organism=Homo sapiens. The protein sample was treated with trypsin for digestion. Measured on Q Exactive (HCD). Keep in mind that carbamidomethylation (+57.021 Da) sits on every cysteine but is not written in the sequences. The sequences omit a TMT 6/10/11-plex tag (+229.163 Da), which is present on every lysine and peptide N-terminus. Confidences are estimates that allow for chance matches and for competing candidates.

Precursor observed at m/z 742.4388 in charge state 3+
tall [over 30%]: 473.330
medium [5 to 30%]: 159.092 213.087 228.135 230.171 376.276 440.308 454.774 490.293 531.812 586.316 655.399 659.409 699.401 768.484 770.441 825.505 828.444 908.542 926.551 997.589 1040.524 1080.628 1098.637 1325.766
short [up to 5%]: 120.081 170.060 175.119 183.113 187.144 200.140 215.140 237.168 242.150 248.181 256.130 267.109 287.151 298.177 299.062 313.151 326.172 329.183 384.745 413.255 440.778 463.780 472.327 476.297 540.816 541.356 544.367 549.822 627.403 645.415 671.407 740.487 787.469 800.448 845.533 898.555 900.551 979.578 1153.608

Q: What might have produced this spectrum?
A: PLTNLGTATLNIQWPK
Match probability: 99%
Other candidates: none in contention

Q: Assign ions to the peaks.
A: y1 +K 376.276; y2 +P 473.330; y2^2 237.168; y3 +W 659.409; y4 +Q 787.469; y5 +I 900.551; b2 +PL 440.308; b3 +T 541.356; b4 +N 655.399; b5 +L 768.484; b6 +G 825.505; b7 +T 926.551; b8 +A 997.589; b9 +T 1098.637; b11 +LN 1325.766; y4-17 770.441; b7-18 908.542; b8-18 979.578; b9-18 1080.628; a4 627.403; a5 740.487; a7 898.555; int LT-28 187.144; int NL-28 200.140; int LT 215.140; int NL 228.135; int IQ 242.150; int LTN 329.183; immonium W 159.092; whole tag 230.171

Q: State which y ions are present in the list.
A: y1, y2, y3, y4 and y5.

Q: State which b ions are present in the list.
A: b2, b3, b4, b5, b6, b7, b8, b9 and b11.

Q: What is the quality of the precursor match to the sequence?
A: With a calculated m/z of 742.4401, the error comes to -1.8 ppm.

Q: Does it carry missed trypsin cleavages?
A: None present.